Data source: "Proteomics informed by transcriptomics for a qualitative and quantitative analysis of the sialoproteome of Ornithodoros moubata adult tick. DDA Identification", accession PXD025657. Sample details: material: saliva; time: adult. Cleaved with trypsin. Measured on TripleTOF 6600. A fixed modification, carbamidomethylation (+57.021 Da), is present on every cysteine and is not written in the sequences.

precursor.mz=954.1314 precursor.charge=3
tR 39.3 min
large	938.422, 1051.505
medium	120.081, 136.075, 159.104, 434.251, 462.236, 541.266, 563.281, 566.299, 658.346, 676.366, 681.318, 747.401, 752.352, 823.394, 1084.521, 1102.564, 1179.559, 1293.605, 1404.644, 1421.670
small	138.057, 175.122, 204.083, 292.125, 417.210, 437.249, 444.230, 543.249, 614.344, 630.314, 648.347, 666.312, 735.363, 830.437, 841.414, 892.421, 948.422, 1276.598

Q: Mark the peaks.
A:
175.122: y1
437.249: y3
566.299: y4
681.318: y5
752.352: y6
823.394: y7
938.422: y8
1051.505: y9
1179.559: y10
1293.605: y11
1421.670: y12
292.125: b3
462.236: b5
563.281: b6
676.366: b7
747.401: b8
1276.598: y11-NH3
1404.644: y12-NH3
444.230: b5-H2O
658.346: b7-H2O
830.437: b9-H2O
1102.564: b12-H2O
120.081: imm. F
136.075: imm. Y

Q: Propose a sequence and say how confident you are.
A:
#1 FGSAVTLATGNTFATQNQIDAADEYVR: 0.99

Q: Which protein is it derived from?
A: Phospholipase A2 (M9W8K4), residues 33 to 59.

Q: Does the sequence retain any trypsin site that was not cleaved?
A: Zero.